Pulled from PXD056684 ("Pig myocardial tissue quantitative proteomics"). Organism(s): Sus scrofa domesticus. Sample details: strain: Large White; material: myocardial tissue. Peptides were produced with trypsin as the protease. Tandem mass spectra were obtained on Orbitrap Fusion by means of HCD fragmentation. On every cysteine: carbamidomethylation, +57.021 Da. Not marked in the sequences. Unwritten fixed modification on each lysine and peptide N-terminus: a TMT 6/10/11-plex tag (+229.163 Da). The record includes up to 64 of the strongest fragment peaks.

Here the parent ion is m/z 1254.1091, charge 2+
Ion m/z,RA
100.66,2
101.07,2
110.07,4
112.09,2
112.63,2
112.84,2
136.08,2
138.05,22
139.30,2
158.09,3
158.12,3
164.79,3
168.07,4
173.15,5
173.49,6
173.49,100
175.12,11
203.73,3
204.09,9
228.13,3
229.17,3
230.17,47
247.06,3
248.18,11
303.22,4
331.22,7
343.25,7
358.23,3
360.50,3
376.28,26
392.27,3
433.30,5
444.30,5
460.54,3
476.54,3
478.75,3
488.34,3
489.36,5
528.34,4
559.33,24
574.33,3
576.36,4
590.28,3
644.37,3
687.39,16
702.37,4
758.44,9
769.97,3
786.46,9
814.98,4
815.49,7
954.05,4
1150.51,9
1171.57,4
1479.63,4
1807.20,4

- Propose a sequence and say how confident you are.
  - TLDQVLEDVDQCCQALSQR, probability 99%

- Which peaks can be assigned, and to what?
  Q immonium 101.07, R-NH3 immonium 112.09, y1-NH3 158.09, y1 175.12, tag ion 230.17, a1 303.22, b1 331.22, b2 444.30, b3 559.33, y5 574.33, b4 687.39, b5 786.46, y9 1150.51, y12 1479.63

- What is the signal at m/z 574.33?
  That's y5 at m/z 574.33, in other words the last 5 residues (ALSQR), charge 1+.

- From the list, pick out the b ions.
  b1, b2, b3, b4 and b5.

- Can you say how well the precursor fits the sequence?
  m/z calculated: 1254.1070. Resulting error: +1.7 ppm.

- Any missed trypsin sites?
  Missed sites: 0.